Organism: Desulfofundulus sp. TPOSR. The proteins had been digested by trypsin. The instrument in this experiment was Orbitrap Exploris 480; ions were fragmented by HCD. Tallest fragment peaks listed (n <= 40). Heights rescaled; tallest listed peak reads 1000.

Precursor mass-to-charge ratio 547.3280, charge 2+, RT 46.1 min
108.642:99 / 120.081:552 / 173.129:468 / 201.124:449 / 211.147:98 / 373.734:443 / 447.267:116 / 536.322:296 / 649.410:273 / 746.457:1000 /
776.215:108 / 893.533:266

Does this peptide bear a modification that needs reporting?
No.

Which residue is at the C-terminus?
Phenylalanine, i.e. F.

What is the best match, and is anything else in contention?
SIFPITRLF (prob. 0.99)

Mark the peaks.
120.081: imm F | 173.129: a2 | 201.124: b2 | 211.147: int(PI) | 373.734: y6++ | 447.267: y7++ | 536.322: y4 | 649.410: y5 | 746.457: y6 | 893.533: y7